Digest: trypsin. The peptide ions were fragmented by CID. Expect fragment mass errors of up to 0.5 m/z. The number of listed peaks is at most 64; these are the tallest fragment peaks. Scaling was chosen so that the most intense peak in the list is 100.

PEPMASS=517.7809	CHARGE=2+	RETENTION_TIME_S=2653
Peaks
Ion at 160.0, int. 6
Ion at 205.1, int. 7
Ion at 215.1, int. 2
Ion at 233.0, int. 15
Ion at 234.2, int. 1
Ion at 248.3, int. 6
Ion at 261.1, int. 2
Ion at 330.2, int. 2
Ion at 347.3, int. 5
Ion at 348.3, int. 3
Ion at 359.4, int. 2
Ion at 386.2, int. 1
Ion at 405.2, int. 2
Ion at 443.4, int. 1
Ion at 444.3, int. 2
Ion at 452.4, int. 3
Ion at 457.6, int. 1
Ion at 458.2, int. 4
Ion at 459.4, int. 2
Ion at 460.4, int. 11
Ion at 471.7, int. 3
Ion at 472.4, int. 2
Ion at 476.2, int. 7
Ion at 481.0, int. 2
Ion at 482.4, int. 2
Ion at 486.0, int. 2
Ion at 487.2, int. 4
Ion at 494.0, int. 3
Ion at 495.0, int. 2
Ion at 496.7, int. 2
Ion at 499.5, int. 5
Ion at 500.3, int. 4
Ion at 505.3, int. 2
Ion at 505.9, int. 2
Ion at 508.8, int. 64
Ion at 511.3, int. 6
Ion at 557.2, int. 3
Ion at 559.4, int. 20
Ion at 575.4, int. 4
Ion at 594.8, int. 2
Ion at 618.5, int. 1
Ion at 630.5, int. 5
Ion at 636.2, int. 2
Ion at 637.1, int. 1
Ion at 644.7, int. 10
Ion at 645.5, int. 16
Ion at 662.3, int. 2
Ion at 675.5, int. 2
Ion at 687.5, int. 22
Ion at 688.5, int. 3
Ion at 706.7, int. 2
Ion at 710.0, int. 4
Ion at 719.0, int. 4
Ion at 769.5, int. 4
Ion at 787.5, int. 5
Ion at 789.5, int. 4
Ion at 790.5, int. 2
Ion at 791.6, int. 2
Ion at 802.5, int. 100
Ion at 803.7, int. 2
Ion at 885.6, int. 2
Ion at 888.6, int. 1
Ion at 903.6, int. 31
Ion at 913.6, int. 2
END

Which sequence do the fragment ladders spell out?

Taking the precursor at m/z 517.7809 with its charge of 2+, we get a neutral mass of 1033.547 Da.

From a start of water plus a proton (19.018), the y ions read from the C-terminal end:
y2 248.3: +229.3 = maybe D + N, or K/Q + T; order not shown
y3 347.3: +99.0 = V
y4 460.4: +113.1 = L/I
y5 559.4: +99.0 = V
y6 630.5: +71.1 = A
y7 687.5: +57.0 = G
y8 802.5: +115.0 = D
y9 903.6: +101.1 = T
Between the last y ion and the whole peptide (MH+): 131.0 = M

b series | from N-terminus | start H+ (1.007):
b2 233.0: +232.0 = maybe M + T; order not shown
b 476.2: +243.2 = maybe D + K/Q, or E + N, or G + W, or R + S; order not shown
b 575.4: +99.2 = V
b 787.5: +212.1 = maybe D + P, or L/I + V; order not shown
b 888.6: +101.1 = T
Mass difference, last b ion to MH+ minus H2O: 127.9 = K/Q

Answer: the peptide is MTDGAVLVTK, with calculated mass 1033.548 Da. The masses do not tell L from I or K from Q, so that choice is not read from the ladders.

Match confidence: secure, 99%
Fragment ions: 248.3 is y2, 347.3 is y3, 460.4 is y4, 559.4 is y5, 630.5 is y6, 687.5 is y7, 802.5 is y8, 903.6 is y9, 452.4 is y9 2+, 233.0 is b2, 476.2 is b5, 575.4 is b6, 787.5 is b8, 888.6 is b9, 885.6 is y9-H2O, 330.2 is b3-H2O, 458.2 is b5-H2O, 769.5 is b8-H2O, 205.1 is a2, 508.8 is prec-H2O 2+, 459.4 is b5-H2O 13C, 803.7 is y8 13C